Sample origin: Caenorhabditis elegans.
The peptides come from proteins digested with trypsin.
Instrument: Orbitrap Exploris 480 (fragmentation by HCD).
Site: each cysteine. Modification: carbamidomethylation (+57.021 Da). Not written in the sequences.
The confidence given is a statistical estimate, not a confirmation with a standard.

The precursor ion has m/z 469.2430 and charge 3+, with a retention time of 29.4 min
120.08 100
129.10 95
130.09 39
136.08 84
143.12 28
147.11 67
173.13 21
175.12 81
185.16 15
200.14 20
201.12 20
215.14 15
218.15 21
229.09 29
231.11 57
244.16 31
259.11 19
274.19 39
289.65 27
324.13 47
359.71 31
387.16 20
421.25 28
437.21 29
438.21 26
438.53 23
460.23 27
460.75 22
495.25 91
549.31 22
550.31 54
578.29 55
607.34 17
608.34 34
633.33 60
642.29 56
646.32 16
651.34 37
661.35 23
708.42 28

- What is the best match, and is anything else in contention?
  - ADHILTIM[Oxidation]GGYAK [99%]

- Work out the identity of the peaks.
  [(147.11, "y1"), (218.15, "y2"), (495.25, "y5"), (642.29, "y6"), (324.13, "b3"), (437.21, "b4"), (651.34, "b6"), (129.10, "y1-18"), (130.09, "y1-17"), (200.14, "y2-18"), (201.12, "y2-17"), (578.29, "y6-64"), (633.33, "b6-18"), (136.08, "immonium Y")]

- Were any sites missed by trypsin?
  Missed sites: 0.

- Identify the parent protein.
  Prion-like-(Q/N-rich)-domain-bearing protein (pqn-27, O02238), residues 378 to 390.

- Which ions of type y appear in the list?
  y1, y2, y5 and y6.

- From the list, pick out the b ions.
  b3, b4 and b6.